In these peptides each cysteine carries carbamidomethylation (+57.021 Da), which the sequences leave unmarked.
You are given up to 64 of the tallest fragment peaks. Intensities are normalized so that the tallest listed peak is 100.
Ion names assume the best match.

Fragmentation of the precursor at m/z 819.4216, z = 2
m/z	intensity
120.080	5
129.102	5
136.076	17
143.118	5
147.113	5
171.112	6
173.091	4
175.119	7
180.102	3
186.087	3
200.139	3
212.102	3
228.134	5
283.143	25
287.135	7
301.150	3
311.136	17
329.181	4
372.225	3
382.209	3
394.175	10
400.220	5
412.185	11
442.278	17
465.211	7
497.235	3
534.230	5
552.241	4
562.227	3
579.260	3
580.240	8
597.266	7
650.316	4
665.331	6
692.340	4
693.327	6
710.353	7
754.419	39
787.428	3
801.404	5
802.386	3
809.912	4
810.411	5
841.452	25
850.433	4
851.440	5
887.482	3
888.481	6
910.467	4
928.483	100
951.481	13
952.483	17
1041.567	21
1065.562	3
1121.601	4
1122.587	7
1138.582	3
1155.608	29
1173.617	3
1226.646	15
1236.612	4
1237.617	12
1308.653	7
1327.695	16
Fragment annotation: 175.119 y_1 +R; 442.278 y_4 +PGL; 754.419 y_7 +PNT; 841.452 y_8 +S; 928.483 y_9 +S; 1041.567 y_10 +I; 1155.608 y_11 +N; 1226.646 y_12 +A; 1327.695 y_13 +T; 311.136 b_2 +YF; 412.185 b_3 +T; 597.266 b_5 +AN; 710.353 b_6 +I; 910.467 y_9-H2O; 1138.582 y_11-NH3; 394.175 b_3-H2O; 465.211 b_4-H2O; 579.260 b_5-H2O; 580.240 b_5-NH3; 692.340 b_6-H2O; 693.327 b_6-NH3; 283.143 a_2; 810.411 parent-H2O++; 173.091 internal TA; 186.087 internal AN; 212.102 internal PN; 287.135 internal TAN; 120.080 imm(F); 136.076 imm(Y)
Proposed peptides:
#1 YFTANISSPNTPGLR (confidence 0.99)
Modifications: none
Calculated monoisotopic mass: 1636.8209 Da
Precursor mass error: +4.7 ppm
Bonds covered: 9 of 14
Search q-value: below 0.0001
Measured neutral mass: 1636.829 Da
Residues the ladder does not order: Y1-F2, P9-T11, P12-L14
Probable co-eluting peptide: VAGTADGITSLQM[+15.9949]DIK, charge 2, m/z 818.42; its peaks: 147.113 y_1; 171.112 b_2; 228.134 b_3; 329.181 b_4; 400.220 b_5; 650.316 y_5; 850.433 y_7; 951.481 y_8; 1236.612 y_11

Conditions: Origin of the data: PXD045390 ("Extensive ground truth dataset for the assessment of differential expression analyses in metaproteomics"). Enzymatic digestion was performed using trypsin. MS instrument: Orbitrap Exploris 480 | fragmentation: HCD.